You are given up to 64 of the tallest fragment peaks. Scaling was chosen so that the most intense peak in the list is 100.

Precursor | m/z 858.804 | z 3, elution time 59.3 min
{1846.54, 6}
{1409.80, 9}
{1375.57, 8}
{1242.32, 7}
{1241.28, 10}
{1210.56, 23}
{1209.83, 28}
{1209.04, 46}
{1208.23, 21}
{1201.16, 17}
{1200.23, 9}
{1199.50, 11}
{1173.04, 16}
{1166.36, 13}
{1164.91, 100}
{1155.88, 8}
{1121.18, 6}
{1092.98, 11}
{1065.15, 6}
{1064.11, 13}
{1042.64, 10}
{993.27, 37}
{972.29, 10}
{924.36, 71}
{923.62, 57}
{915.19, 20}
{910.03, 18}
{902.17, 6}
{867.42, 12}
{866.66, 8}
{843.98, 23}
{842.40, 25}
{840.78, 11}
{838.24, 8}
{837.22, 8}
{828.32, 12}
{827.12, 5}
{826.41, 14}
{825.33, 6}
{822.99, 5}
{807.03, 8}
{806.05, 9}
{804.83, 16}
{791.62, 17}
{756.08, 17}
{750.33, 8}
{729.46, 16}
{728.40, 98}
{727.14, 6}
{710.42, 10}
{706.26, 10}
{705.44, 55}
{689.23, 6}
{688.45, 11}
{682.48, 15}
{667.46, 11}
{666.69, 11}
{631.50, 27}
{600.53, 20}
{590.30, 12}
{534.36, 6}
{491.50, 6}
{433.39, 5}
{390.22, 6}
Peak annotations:
mz,ion
390.22,b1
433.39,y2
534.36,y3
590.30,b3
600.53,y7++
631.50,y4 or b9++
688.45,b10++
705.44,y9++
710.42,y5-H2O
728.40,y5
729.46,y5 13C
750.33,b4
756.08,y10++
791.62,y11++
825.33,y6-NH3
842.40,y6
867.42,b11++
915.19,b12-H2O++
924.36,b12++
972.29,b13++
993.27,y14++ or b6
1042.64,y15++
1092.98,y16++
1199.50,y7
1375.57,b10
1409.80,y9
Best candidate: [+229.1629]-C[+57.0215]TVC[+57.0215]NEATPIK[+229.1629]NPPTGK[+229.1629], secure
PTMs: a TMT 6/10/11-plex tag on the N-terminus, carbamidomethylation on C1, carbamidomethylation on C4, a TMT 6/10/11-plex tag on K11 and a TMT 6/10/11-plex tag on K17
Formula: C102[13C]12H191N26[15N]3O33S2
Bond coverage: 13 of 16
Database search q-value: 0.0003
Measured neutral mass: 2573.390 Da
Order not fixed by the main ion series: N5-E6, P9-I10, G16-K17

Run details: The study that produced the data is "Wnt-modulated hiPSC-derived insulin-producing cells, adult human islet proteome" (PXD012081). This sample is of Homo sapiens origin. Digestion was done with trypsin. The peptide ions were fragmented by CID; the mass spectrometer was Orbitrap Fusion. Low-resolution MS/MS; allow 0.5 m/z on fragment masses.